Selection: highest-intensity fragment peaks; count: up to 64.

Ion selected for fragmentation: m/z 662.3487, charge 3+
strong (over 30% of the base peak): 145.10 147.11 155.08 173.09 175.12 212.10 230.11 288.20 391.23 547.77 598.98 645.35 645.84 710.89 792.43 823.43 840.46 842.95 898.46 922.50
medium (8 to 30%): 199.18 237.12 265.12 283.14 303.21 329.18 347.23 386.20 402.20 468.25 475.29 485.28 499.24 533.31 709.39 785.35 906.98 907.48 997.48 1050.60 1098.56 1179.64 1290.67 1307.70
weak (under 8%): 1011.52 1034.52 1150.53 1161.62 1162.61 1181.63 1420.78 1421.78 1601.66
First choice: ATQTYLQEKVNSFQTVK [99%]
PTMs: none
Calculated mass: 1984.0266 Da
Mass error: -1.1 ppm
Matched intensity: 63%
Backbone bonds with an ion: 13 of 16
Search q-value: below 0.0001
Protein match: YLP motif-containing protein 1 (Ylpm1, Q9R0I7)
Taxon: Mus musculus
Observed mass: 1984.024 Da
Peak annotations:
147.11 → y1
347.23 → y3
475.29 → y4
709.39 → y6
823.43 → y7
922.50 → y8
1050.60 → y9
1179.64 → y10
1307.70 → y11
1420.78 → y12
710.89 → y12++
792.43 → y13++
842.95 → y14++
906.98 → y15++
173.09 → b2
402.20 → b4
1162.61 → b10
1161.62 → y10-H2O
1290.67 → y11-NH3
645.35 → y11-H2O++
645.84 → y11-NH3++
898.46 → y15-NH3++
155.08 → b2-H2O
283.14 → b3-H2O
145.10 → a2
212.10 → TQ-H2O internal
230.11 → TQ internal
237.12 → TY-CO internal
265.12 → TY internal
386.20 → QEK internal
907.48 → y15++ isotope
1421.78 → y12 isotope

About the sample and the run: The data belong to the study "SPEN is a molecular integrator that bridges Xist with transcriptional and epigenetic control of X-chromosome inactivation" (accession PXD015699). The sample was obtained from Mus musculus. The sample: material: nuclear extract; extract: GFP-trap immunoprecipitate. Peptides were produced with trypsin as the protease. Mass spectrometer: Q Exactive HF-X. Fragmentation method: HCD.